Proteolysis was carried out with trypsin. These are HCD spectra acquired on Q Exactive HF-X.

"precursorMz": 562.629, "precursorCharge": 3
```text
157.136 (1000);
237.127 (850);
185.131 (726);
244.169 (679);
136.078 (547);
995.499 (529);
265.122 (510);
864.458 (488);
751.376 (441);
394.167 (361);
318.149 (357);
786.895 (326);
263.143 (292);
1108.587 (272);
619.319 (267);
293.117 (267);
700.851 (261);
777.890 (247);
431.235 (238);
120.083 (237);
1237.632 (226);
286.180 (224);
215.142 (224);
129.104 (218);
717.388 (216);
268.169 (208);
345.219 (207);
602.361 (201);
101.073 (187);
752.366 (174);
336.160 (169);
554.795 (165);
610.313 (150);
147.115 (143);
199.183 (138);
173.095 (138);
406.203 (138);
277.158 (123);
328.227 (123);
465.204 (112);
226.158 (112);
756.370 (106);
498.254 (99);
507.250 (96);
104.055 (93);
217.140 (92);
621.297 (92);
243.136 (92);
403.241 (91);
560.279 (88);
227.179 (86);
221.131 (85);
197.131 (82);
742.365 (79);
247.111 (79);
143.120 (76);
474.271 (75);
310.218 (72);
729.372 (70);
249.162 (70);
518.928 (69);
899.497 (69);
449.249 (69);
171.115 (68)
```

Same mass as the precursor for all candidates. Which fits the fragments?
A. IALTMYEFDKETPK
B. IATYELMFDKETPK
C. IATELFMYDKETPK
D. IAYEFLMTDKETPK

Chosen: B (IATYELMFDKETPK).

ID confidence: high, 99%
Annotated peaks: {"104.055": "Imm-M", "120.083": "Imm-F", "129.104": "y1-H2O", "136.078": "Imm-Y", "147.115": "y1", "157.136": "a2", "173.095": "internal AT", "185.131": "b2", "215.142": "internal EL-CO", "226.158": "y2-H2O", "237.127": "internal TY-CO", "243.136": "internal EL", "244.169": "y2", "247.111": "internal TY-H2O", "265.122": "internal TY", "268.169": "b3-H2O", "286.180": "b3", "293.117": "internal YE", "318.149": "internal ATY-H2O", "336.160": "internal ATY", "345.219": "y3", "394.167": "internal TYE", "406.203": "internal YEL", "431.235": "b4-H2O", "449.249": "b4", "465.204": "internal ATYE", "498.254": "y8++", "507.250": "internal TYEL", "554.795": "y9++", "560.279": "b5-H2O", "602.361": "y5", "610.313": "y10-H2O++", "619.319": "y10++", "700.851": "y11++", "717.388": "y6", "742.365": "y12-H2O++", "751.376": "y12++", "777.890": "y13-H2O++", "786.895": "y13++", "864.458": "y7", "995.499": "y8", "1108.587": "y9", "1237.632": "y10"}